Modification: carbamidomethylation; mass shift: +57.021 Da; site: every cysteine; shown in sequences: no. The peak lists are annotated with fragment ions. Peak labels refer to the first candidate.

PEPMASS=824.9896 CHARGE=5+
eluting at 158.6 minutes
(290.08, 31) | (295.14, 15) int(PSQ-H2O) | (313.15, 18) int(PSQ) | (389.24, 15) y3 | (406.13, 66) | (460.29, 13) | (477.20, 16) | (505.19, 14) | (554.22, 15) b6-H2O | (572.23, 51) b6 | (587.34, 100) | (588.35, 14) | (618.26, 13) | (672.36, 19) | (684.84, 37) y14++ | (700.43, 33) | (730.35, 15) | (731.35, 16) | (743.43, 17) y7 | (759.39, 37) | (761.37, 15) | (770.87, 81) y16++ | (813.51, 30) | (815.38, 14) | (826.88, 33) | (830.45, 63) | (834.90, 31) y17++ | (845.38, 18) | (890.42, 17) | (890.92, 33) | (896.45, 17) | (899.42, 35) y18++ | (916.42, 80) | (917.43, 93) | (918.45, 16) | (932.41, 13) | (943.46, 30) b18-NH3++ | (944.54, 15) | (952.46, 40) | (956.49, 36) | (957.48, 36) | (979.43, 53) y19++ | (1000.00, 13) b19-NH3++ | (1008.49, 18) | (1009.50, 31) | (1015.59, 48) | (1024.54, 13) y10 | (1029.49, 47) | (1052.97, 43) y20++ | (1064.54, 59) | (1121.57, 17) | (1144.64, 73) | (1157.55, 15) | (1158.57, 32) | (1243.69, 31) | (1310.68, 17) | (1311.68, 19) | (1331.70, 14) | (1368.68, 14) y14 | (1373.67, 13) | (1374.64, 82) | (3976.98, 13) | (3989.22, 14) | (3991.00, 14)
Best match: SGDPSQPLLPQHSSLETQLFCEQGDGGTEGHSPSGILEK isolated at M+1 [fair, 75%]; SGDPSQPLLPQ[Deamidated]HSSLETQLFCEQGDGGTEGHSPSGILEK [speculative, 10%]; SGDPSQPLLPQHSSLETQ[Deamidated]LFCEQGDGGTEGHSPSGILEK [speculative, 5%]
Organism: Homo sapiens; Neutral mass: 4119.912 Da (M+1 peak)

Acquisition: Organism of origin: Homo sapiens. Experimental condition: material: omental adipose tissue; method: label-free, Q Exactive. The peptides result from digestion with trypsin. Fragmentation method: HCD.